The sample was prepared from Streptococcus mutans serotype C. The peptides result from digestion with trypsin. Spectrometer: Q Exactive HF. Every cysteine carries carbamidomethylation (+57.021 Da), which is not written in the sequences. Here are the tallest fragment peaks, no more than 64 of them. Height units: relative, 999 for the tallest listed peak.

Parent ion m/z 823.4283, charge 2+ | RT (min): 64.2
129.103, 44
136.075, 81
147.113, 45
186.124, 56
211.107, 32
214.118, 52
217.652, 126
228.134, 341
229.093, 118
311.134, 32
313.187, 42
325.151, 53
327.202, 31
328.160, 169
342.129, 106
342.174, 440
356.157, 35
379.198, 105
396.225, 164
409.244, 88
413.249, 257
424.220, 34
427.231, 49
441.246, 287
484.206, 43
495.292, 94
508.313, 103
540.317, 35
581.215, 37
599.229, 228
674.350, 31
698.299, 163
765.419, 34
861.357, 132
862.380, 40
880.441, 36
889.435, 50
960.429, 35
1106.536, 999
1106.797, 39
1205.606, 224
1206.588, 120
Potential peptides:
- LNNVVPEDAADVYVK (99%)
Error: +3.7 ppm
Explained intensity: 76%
Bond coverage: 9 of 14
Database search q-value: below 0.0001
Species: Streptococcus mutans
Neutral mass: 1644.842 Da
Residues the ladder does not order: L1-N2, P6-E7, A9-D11, Y13-V14
Identified fragments:
1106.536	y10
342.174	b3
228.134	b2
441.246	b4
413.249	a4
599.229	int. PEDAAD
1205.606	y11
328.160	int. NNV
229.093	int. NN
342.129	int. PED
508.313	y4
409.244	y3
136.075	imm(Y)
186.124	int. NV-CO
325.151	b3-NH3
214.118	int. NV
427.231	int. NNVV
147.113	y1
129.103	y1-H2O
484.206	int. PEDAA
313.187	int. NVV
880.441	y8
540.317	b5
765.419	y7
424.220	b4-NH3
211.107	b2-NH3